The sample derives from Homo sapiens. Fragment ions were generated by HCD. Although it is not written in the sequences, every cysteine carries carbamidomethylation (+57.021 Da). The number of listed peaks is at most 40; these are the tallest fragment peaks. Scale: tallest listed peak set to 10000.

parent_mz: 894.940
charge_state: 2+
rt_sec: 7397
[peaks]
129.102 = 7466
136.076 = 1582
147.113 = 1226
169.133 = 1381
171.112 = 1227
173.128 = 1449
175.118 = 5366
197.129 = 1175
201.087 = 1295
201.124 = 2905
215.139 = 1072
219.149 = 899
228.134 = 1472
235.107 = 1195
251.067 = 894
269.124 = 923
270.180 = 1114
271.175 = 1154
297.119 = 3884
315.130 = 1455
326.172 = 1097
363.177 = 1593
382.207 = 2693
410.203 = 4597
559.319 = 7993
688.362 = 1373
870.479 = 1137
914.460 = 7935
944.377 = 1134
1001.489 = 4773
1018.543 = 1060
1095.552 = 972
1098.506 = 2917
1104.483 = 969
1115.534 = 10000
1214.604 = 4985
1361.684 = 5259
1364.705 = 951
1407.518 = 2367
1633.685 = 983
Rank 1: EAGGLFVNSPEEPSLSR
ID confidence: very strong, 99%
Calculated mass: 1787.8690 Da
From protein: Bifunctional epoxide hydrolase 2 (EPHX2, P34913)
Location: 424-440
Taxon: Homo sapiens
Observed mass: 1787.865 Da
Residues the ladder does not order: E1-A2, L5-F6, P10-E11, P13-S16
Labelled peaks:
int. GL 171.112
int. SL-CO 173.128
y1 175.118
b2 201.087
int. SL 201.124
int. GGL 228.134
b4-H2O 297.119
b4 315.130
b5-H2O 410.203
y5 559.319
y6 688.362
y8 914.460
y9 1001.489
y10-NH3 1098.506
y10 1115.534
y11 1214.604